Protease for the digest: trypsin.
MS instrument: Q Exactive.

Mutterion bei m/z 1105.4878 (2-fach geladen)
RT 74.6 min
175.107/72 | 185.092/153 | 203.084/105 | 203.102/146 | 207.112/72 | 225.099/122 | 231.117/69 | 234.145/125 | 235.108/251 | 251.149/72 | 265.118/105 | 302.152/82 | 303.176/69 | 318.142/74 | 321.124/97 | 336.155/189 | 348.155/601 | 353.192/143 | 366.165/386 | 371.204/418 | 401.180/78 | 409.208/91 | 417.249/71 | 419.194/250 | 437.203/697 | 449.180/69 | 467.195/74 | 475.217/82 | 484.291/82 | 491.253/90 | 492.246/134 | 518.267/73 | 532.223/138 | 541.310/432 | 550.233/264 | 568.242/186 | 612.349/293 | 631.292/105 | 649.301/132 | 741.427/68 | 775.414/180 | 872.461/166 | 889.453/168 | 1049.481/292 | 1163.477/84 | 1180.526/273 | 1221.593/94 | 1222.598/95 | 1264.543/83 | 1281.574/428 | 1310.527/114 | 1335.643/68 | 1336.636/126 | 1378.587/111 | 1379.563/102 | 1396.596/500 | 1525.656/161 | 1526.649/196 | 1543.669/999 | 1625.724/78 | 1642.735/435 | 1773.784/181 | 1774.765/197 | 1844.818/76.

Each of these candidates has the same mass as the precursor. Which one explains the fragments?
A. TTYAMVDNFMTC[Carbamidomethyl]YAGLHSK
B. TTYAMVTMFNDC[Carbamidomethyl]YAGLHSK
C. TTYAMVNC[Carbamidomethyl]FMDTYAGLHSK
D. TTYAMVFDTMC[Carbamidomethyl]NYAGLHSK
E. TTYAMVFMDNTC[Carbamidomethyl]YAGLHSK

Choose D, TTYAMVFDTMC[Carbamidomethyl]NYAGLHSK. Counting the matched b and y ions gives 14 for A, 14 for B, 14 for C, 19 for D and 15 for E.

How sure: confident
Ions assigned:
175.107	a2
185.092	b2-18
203.084	internal AM
203.102	b2
207.112	internal YA-28
225.099	internal HS
231.117	internal MV
234.145	y2
235.108	internal YA
251.149	internal LH
265.118	internal TY
302.152	internal AMV
318.142	internal TYA-18
336.155	internal TYA
348.155	b3-18
353.192	y3-18
366.165	b3
371.204	y3
409.208	a4
419.194	b4-18
437.203	b4
467.195	internal TYAM
484.291	y4
541.310	y5
550.233	b5-18
568.242	b5
612.349	y6
649.301	b6-18
775.414	y7
889.453	y8
1049.481	y9
1180.526	y10
1264.543	y11-17
1281.574	y11
1378.587	y12-18
1379.563	y12-17
1396.596	y12
1525.656	y13-18
1526.649	y13-17
1543.669	y13
1625.724	y14-17
1642.735	y14
1773.784	y15
1844.818	y16